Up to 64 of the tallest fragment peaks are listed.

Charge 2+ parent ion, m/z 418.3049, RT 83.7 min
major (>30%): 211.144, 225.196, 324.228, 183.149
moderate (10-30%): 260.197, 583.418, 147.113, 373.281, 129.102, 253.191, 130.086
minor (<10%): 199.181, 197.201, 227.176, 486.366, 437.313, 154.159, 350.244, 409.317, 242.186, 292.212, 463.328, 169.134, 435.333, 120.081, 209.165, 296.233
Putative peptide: (+26)-LLPLILK
Certainty: probable
Mods: an acetaldehyde adduct on the N-terminus
Monoisotopic mass: 834.5943 Da
Precursor error: +1.2 ppm
Cleavages seen: 5 of 6
Protein: Uncharacterized protein (TDE_1941, Q73LC4)
Protein positions: 177-183
Peak identities:
y1 147.113
y2 260.197
y3 373.281
y4 486.366
y5 583.418
y5^2+ 292.212
b2 253.191
b3 350.244
b4 463.328
y1-18 129.102
y1-17 130.086
y2-18 242.186
a2 225.196
a4 435.333
int. LP-28 183.149
int. LI-28 199.181
int. LP 211.144
int. LI 227.176
int. LPL 324.228
int. LPLI 437.313

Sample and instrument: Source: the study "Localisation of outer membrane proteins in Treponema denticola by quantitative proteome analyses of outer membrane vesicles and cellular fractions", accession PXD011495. The sample was obtained from Treponema denticola ATCC 35405. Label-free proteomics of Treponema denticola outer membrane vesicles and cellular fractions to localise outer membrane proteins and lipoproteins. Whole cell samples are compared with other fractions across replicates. Sample conditions: strain: ATCC 35405. enzyme=trypsin. Fragmentation by HCD; spectra measured on Q Exactive.